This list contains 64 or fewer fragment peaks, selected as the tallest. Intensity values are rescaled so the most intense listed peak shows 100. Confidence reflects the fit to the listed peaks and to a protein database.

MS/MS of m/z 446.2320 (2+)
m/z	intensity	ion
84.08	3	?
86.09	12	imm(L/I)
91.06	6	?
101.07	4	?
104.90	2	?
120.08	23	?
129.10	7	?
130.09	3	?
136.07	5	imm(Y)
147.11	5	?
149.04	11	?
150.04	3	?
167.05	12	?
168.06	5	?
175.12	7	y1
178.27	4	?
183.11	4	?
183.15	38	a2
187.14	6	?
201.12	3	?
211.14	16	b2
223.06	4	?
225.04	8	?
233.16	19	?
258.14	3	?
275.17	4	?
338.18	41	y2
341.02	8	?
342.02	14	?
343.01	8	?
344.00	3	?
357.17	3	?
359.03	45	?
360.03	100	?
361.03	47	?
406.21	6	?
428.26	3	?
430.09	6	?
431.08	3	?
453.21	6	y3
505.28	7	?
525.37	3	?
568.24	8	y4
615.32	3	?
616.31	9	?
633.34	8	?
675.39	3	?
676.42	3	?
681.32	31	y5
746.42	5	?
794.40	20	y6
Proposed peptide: PLIDDYR
P(correct): 0.99
Lower-ranked matches: none found
Intensity explained: 30%; Backbone bonds with an ion: 6 of 6; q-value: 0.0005

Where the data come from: The sample: organism: Saccharomyces cerevisiae. For digestion, trypsin was used. Fragmented by HCD.